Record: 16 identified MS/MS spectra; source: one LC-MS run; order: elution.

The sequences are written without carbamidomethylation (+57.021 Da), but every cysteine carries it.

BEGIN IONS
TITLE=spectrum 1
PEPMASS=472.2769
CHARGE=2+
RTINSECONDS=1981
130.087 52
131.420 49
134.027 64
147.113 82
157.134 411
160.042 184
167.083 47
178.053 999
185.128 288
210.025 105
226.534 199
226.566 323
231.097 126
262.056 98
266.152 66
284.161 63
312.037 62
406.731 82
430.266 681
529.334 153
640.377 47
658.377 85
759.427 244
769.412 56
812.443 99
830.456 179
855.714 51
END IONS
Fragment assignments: {"147.11": "y1", "430.27": "y4", "529.33": "y5", "658.38": "y6", "759.43": "y7", "830.46": "y8", "185.13": "b2", "130.09": "y1-NH3", "812.44": "y8-H2O", "406.73": "y8-H2O^2+", "157.13": "a2", "231.10": "int TE", "266.15": "int VPS-H2O", "284.16": "int VPS"}
Assignment: LATEVPSVK, 0.99
PTMs: none
Explained intensity: 53%
Bond coverage: 6 of 8

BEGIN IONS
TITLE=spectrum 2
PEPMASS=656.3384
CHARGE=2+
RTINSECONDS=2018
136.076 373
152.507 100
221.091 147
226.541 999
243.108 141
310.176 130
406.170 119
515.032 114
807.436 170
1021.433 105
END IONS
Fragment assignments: {"310.18": "y2", "807.44": "y6", "221.09": "b2", "406.17": "b4", "243.11": "int GGQ", "136.08": "imm(Y)"}
Assignment: YGGQVQQLQYK, 0.90
PTMs: none
Explained intensity: 45%
Bond coverage: 4 of 10

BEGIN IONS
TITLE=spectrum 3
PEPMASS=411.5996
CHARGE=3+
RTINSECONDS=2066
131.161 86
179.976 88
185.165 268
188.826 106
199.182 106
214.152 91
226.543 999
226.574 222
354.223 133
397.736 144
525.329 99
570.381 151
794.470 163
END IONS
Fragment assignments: {"570.38": "y5", "354.22": "y6^2+", "794.47": "y7", "397.74": "y7^2+", "185.17": "a2"}
Assignment: VILLSHLGRPK, 0.90
PTMs: none
Explained intensity: 32%
Bond coverage: 3 of 10

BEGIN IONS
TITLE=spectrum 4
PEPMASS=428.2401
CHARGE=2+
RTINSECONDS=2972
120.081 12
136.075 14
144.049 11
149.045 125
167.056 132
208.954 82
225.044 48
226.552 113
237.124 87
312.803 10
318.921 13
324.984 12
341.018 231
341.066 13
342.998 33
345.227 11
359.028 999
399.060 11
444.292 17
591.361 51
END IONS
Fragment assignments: {"345.23": "y3", "444.29": "y4", "591.36": "y5", "237.12": "a2", "120.08": "imm(F)", "136.08": "imm(Y)"}
Assignment: TYFVGIR, 0.90
PTMs: none
Explained intensity: 9%
Bond coverage: 3 of 6

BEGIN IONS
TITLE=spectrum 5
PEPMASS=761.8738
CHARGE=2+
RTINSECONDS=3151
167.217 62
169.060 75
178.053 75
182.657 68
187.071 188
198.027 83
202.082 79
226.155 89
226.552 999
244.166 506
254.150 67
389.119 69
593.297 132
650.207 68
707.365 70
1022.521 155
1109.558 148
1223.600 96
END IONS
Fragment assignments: {"244.17": "y2", "593.30": "y5", "1022.52": "y9", "1109.56": "y10", "1223.60": "y11", "187.07": "b2", "226.16": "y2-H2O", "169.06": "b2-H2O", "202.08": "int NS"}
Assignment: EGINSTSQIFSDPK, 0.90
PTMs: none
Explained intensity: 48%
Bond coverage: 6 of 13

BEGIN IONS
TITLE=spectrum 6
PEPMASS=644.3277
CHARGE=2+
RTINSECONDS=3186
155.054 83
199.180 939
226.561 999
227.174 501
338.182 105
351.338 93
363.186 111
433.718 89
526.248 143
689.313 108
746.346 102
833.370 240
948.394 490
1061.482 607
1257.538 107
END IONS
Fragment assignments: {"363.19": "y3", "526.25": "y4", "689.31": "y5", "746.35": "y6", "833.37": "y7", "948.39": "y8", "1061.48": "y9", "227.17": "b2", "199.18": "a2"}
Assignment: ILIDSGYYSEK, 0.99
PTMs: none
Explained intensity: 69%
Bond coverage: 7 of 10

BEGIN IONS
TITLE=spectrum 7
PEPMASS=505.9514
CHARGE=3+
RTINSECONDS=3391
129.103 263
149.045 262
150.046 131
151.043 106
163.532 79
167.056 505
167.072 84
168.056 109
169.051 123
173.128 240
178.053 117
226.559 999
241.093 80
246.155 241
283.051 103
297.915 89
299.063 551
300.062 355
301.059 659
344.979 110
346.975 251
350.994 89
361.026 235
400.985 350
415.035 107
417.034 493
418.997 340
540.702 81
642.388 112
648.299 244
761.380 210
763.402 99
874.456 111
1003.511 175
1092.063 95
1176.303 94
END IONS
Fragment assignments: {"246.16": "y2", "648.30": "y6", "761.38": "y7", "874.46": "y8", "1003.51": "y9", "642.39": "b6", "173.13": "a2"}
Assignment: VTALKEILGETDAR, 0.90
PTMs: none
Explained intensity: 16%
Bond coverage: 5 of 13

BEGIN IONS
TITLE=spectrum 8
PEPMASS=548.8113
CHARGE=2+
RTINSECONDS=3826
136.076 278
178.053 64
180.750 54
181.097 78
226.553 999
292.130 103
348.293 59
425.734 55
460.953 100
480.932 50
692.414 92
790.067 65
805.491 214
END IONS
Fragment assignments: {"692.41": "y6", "805.49": "y7", "292.13": "b2", "136.08": "imm(Y)"}
Assignment: YQLAVALYR, 0.90
PTMs: none
Explained intensity: 31%
Bond coverage: 2 of 8

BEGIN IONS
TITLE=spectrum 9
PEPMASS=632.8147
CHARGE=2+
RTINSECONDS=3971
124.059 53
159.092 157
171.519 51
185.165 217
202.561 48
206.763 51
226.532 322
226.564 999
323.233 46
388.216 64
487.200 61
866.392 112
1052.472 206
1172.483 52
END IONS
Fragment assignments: {"388.22": "y4", "866.39": "y8", "1052.47": "y9", "185.17": "a2", "159.09": "imm(W)"}
Assignment: LVWSDEFSGPK, 0.90
PTMs: none
Explained intensity: 31%
Bond coverage: 3 of 10

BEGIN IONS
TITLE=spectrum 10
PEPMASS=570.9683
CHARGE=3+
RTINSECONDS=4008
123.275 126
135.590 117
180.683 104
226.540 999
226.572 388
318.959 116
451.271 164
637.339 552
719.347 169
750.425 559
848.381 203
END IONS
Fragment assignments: {"451.27": "y3", "637.34": "y4", "750.43": "y5", "719.35": "b7", "848.38": "b8"}
Assignment: LTKDGGM[Oxidation]EIIWYIR, 0.90
PTMs: oxidation on M7
Explained intensity: 47%
Bond coverage: 5 of 13

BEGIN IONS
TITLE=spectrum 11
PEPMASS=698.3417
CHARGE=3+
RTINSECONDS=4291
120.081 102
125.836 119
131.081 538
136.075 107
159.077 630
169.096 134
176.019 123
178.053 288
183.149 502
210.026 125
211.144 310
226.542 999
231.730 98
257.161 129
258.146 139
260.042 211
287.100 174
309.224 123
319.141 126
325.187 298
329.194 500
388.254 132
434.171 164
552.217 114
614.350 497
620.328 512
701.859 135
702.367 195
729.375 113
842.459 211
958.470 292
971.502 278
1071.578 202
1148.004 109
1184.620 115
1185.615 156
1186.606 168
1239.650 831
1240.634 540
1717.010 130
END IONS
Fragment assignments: {"329.19": "y3", "958.47": "y8", "1071.58": "y9", "1239.65": "y11", "620.33": "y11^2+", "701.86": "y12^2+", "159.08": "b2", "258.15": "b3", "131.08": "a2", "287.10": "int DGN", "319.14": "int GNF", "434.17": "int DGNF", "120.08": "imm(F)", "136.08": "imm(Y)", "702.37": "y12^2+ isotope"}
Assignment: SAVDGNFYPAIAEKWDGPR, 0.90
PTMs: none
Explained intensity: 44%
Bond coverage: 7 of 18

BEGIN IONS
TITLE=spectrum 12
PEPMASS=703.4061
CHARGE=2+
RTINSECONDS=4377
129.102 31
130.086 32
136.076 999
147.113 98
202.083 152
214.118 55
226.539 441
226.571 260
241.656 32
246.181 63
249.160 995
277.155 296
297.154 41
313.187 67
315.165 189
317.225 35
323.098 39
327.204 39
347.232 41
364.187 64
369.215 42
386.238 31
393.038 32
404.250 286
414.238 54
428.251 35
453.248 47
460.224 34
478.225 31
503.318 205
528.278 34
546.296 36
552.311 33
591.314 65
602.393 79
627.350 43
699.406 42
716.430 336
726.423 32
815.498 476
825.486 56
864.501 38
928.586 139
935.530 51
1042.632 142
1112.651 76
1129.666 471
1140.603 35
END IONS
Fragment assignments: {"147.11": "y1", "246.18": "y2", "347.23": "y3", "404.25": "y4", "503.32": "y5", "602.39": "y6", "716.43": "y7", "815.50": "y8", "928.59": "y9", "1042.63": "y10", "1129.67": "y11", "277.16": "b2", "364.19": "b3", "478.23": "b4", "591.31": "b5", "129.10": "y1-H2O", "130.09": "y1-NH3", "386.24": "y4-H2O", "699.41": "y7-NH3", "460.22": "b4-H2O", "249.16": "a2", "202.08": "int SN", "214.12": "int VN", "297.15": "int LSN-H2O", "313.19": "int VNV", "315.17": "int LSN", "327.20": "int NLV", "414.24": "int SNLV", "428.25": "int LSNL", "136.08": "imm(Y)"}
Assignment: YLSNLVNVVGTVK, 0.99
PTMs: none
Explained intensity: 80%
Bond coverage: 11 of 12

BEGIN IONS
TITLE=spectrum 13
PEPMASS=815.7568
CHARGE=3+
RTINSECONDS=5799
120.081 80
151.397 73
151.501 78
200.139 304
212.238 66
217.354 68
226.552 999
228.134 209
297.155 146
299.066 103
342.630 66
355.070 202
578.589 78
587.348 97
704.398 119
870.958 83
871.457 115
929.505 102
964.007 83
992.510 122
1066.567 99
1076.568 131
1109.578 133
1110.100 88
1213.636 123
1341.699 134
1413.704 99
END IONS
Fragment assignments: {"587.35": "y5", "929.51": "y9", "1076.57": "y10", "1213.64": "y11", "1341.70": "y13", "870.96": "y17^2+", "964.01": "y19^2+", "992.51": "y20^2+", "1109.58": "y22^2+", "228.13": "b2", "297.16": "b3-H2O", "200.14": "a2", "120.08": "imm(F)", "871.46": "y17^2+ isotope"}
Assignment: NLSFGSVSLQAGAHFGGIDIELGR, 0.90
PTMs: none
Explained intensity: 47%
Bond coverage: 9 of 23

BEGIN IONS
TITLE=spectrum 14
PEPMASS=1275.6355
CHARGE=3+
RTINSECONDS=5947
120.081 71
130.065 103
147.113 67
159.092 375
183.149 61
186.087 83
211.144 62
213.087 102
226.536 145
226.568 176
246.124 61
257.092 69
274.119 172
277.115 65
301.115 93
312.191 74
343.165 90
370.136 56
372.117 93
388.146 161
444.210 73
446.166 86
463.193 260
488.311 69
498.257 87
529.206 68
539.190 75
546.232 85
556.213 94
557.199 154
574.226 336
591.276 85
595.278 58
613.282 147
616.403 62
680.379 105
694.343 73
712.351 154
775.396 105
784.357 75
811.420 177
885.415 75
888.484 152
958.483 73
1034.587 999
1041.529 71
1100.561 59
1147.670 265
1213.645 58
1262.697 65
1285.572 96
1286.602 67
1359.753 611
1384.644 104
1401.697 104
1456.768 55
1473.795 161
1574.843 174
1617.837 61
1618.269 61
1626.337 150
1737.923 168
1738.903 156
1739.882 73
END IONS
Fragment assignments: {"147.11": "y1", "488.31": "y4", "616.40": "y5", "1034.59": "y9", "1147.67": "y10", "1262.70": "y11", "1359.75": "y12", "680.38": "y12^2+", "1473.80": "y13", "1574.84": "y14", "1626.34": "y29^2+", "274.12": "b2", "446.17": "b4", "574.23": "b5", "784.36": "b7", "885.42": "b8", "1285.57": "b12", "1384.64": "b13", "1456.77": "y13-NH3", "1617.84": "y29-NH3^2+", "556.21": "b5-H2O", "557.20": "b5-NH3", "246.12": "a2", "546.23": "a5", "183.15": "int PL-CO", "186.09": "int GQ", "211.14": "int PL", "213.09": "int PD", "301.12": "int DGQ", "312.19": "int PLT", "388.15": "int SDGQ", "444.21": "int TLND", "498.26": "int PLTAD", "613.28": "int PLTADD", "120.08": "imm(F)", "159.09": "imm(W)"}
Assignment: WSDGQPLTADDVVFTLNDIYTNPDIPSSFKDILK, 0.99
PTMs: none
Explained intensity: 66%
Bond coverage: 16 of 33

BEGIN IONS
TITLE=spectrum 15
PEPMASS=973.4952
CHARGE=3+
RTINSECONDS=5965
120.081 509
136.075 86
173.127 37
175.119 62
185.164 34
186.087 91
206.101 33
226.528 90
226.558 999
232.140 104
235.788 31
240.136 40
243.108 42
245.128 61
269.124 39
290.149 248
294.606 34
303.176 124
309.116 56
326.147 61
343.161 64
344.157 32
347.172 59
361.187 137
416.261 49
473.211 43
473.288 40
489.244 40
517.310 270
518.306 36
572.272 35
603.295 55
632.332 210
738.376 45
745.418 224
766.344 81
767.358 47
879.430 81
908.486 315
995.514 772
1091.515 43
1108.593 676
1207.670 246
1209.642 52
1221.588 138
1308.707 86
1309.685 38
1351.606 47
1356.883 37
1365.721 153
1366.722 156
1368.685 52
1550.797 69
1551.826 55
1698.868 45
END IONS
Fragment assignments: {"175.12": "y1", "232.14": "y2", "303.18": "y3", "416.26": "y4", "517.31": "y5", "632.33": "y6", "745.42": "y7", "908.49": "y8", "995.51": "y9", "1108.59": "y10", "1207.67": "y11", "1308.71": "y12", "1365.72": "y13", "1550.80": "y15", "290.15": "b3", "361.19": "b4", "489.24": "b5", "603.30": "b7", "766.34": "b8", "879.43": "b9", "1221.59": "b12", "1368.69": "b13", "1351.61": "b13-NH3", "186.09": "int QG", "243.11": "int QGG", "343.16": "int LND", "344.16": "int GQGT", "347.17": "int FAQ", "120.08": "imm(F)", "136.08": "imm(Y)", "1366.72": "y13 isotope"}
Assignment: AAFAQGGYLNDIFGQGTVLSYIDTIAGR, 0.99
PTMs: none
Explained intensity: 72%
Bond coverage: 21 of 27

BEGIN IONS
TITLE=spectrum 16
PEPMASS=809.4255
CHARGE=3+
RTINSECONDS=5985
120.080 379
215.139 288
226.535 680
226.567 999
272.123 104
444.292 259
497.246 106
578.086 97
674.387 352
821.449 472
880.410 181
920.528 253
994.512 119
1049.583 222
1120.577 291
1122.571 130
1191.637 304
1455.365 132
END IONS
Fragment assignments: {"444.29": "y4", "674.39": "y6", "821.45": "y7", "920.53": "y8", "1049.58": "y9", "1191.64": "y11", "215.14": "a2", "272.12": "int PSS", "120.08": "imm(F)"}
Assignment: EIPSSYAVAGFIAAEVFTEGLVR, 0.90
PTMs: none
Explained intensity: 49%
Bond coverage: 6 of 22

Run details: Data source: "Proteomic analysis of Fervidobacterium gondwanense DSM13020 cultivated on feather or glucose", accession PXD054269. Species: Fervidobacterium gondwanense DSM 13020. Sample conditions: strain: DSM 13020; genome: CP126501. Proteins were proteolysed with trypsin. Acquisition instrument: Orbitrap Exploris 480.